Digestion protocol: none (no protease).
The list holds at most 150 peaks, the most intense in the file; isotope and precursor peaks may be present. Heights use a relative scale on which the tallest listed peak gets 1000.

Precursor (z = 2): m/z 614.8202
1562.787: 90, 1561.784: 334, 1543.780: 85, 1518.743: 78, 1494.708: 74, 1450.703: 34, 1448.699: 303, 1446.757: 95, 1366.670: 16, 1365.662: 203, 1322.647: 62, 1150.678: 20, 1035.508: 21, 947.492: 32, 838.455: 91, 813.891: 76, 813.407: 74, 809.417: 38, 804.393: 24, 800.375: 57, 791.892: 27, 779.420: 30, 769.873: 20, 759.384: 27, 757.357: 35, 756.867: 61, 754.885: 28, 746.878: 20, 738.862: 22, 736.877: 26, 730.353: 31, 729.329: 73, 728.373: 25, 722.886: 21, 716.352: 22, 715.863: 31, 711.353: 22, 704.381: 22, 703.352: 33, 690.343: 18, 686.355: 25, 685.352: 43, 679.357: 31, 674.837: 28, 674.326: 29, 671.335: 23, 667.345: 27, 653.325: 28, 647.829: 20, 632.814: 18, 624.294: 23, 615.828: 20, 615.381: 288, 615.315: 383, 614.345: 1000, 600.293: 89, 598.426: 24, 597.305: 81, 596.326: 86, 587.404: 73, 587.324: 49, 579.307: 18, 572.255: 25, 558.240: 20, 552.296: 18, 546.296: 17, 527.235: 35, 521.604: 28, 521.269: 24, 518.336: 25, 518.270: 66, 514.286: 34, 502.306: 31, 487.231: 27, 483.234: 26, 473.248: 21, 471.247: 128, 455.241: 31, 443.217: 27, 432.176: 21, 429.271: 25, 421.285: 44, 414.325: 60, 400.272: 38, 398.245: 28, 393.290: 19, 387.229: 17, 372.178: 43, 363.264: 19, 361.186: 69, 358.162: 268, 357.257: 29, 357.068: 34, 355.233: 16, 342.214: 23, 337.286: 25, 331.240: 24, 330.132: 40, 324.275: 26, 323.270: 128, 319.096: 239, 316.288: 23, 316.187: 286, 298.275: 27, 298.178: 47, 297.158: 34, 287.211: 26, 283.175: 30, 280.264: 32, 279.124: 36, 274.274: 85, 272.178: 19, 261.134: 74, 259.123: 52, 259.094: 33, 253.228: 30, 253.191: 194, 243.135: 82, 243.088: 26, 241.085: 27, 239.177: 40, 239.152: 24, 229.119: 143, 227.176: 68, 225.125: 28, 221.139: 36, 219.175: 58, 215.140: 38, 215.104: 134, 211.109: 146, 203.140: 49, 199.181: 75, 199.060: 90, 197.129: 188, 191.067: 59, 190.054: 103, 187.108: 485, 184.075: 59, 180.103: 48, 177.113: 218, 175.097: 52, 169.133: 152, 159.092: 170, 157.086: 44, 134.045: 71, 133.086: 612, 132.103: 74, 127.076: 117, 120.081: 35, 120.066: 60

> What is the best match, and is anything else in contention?
[Acetyl]-SVELEEALPVT (very high, 99%)

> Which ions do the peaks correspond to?
120.066 -> y1; 211.109 -> b2-H2O; 229.119 -> b2; 298.178 -> y3-H2O; 316.187 -> y3; 358.162 -> b3; 429.271 -> y4; 471.247 -> b4; 600.293 -> b5; 729.329 -> b6; 800.375 -> b7

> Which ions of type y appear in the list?
y1, y3 and y4.